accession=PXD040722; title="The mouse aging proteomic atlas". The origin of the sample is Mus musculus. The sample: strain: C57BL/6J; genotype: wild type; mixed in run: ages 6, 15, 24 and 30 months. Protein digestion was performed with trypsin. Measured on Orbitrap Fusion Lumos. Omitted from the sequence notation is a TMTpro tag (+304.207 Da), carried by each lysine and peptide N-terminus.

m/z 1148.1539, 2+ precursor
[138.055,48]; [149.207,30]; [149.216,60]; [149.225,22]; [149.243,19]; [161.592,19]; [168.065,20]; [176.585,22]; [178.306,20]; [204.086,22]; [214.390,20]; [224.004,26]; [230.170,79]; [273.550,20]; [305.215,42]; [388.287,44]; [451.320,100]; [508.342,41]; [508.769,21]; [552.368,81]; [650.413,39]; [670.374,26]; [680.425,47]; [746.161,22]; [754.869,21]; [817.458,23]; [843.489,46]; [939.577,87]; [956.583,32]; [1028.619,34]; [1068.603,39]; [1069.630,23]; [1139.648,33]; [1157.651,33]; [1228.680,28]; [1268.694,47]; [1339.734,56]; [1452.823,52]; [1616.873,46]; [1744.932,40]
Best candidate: SKDEAEALYQTK 99%
Modifications: only the fixed ones
Calculated monoisotopic mass: 2294.2940 Da
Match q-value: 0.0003
Protein's organism: Mus musculus
Observed mass: 2294.293 Da
Fragment assignments: {"tag ion": 305.215, "y1": 451.320, "y2": 552.368, "b7 2+": 670.374, "y3": 680.425, "y4": 843.489, "b3": 939.577, "y5": 956.583, "b4": 1068.603, "b5": 1139.648, "b6": 1268.694, "b7": 1339.734, "b8": 1452.823}